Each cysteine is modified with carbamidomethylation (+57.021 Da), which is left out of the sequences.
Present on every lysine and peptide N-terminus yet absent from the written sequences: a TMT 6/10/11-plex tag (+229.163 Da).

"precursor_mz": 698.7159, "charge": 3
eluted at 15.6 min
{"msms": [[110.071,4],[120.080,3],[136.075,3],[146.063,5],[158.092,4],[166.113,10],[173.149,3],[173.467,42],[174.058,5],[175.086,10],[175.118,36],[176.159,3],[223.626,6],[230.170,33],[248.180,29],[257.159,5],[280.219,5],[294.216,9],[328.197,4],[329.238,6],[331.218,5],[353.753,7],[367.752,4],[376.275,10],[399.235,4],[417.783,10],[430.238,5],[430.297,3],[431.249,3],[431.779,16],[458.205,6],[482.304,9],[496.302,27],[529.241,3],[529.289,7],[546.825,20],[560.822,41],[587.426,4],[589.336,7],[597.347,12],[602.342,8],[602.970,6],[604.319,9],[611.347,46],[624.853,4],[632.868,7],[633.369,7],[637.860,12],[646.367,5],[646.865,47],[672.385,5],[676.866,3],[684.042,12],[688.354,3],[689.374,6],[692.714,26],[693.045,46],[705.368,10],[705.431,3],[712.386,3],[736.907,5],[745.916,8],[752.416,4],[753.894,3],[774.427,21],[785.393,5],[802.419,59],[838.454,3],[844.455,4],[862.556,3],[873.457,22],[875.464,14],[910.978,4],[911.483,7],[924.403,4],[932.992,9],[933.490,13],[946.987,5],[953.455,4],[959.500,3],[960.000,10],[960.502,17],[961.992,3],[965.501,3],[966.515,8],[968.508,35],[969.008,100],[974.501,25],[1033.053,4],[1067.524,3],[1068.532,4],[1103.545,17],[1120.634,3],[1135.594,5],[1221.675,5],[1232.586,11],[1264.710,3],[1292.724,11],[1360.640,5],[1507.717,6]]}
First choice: KFQEETAPTGW[+15.9949]AVR (prob. 0.90)
Elemental formula: C89[13C]8H150N22[15N]2O27
Error: -2.5 ppm
Share of listed intensity explained: 54%
Cleavages seen: 13 of 13
Organism: Chaetomium thermophilum
Measured neutral mass: 2093.126 Da
Interpreted peaks: 802.419 [y7], 646.865 [b7++], 611.347 [b6++], 693.045 [p-NH3+++], 560.822 [b5++], 175.118 [y1], 230.170 [whole tag], 496.302 [b4++], 692.714 [p-H2O+++], 974.501 [y9], 873.457 [y8], 774.427 [b10++], 1103.545 [y10], 431.779 [b3++], 875.464 [b11++], 637.860 [b7-H2O++], 1292.724 [b7], 1232.586 [y11], 705.368 [y6], 294.216 [b1++], 604.319 [y5], 745.916 [b9++], 602.342 [b6-H2O++], 911.483 [b12++ iso1], 529.289 [y4-H2O], 1507.717 [y13], 458.205 [int. PTGW[+15.9949]], 1221.675 [b6], 1360.640 [y12], 257.159 [y2-NH3], 736.907 [b9-H2O++], 785.393 [y7-NH3], 367.752 [b2++], 158.092 [y1-NH3], 587.426 [b1], 910.978 [b12++], 328.197 [y3-NH3], 529.241 [int. PTGW[+15.9949]A], 862.556 [b3], 1120.634 [b5], 120.080 [immonium F]

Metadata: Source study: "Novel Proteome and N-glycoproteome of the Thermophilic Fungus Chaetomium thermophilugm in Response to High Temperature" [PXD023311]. The origin of the sample is Thermochaetoides thermophila. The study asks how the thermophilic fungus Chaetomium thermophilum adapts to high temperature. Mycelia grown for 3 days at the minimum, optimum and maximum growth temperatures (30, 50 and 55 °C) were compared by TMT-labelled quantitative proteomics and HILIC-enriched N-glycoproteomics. Conditions of this sample: strain: CGMCC 3.17990; material: mycelium; medium: CCM medium; time: 3 days growth; temperature: 30, 50 and 55 °C mixed in one TMT set; fraction: 5. Peptides were generated by digestion with trypsin. The peptide ions were fragmented by HCD; the mass spectrometer was Q Exactive Plus.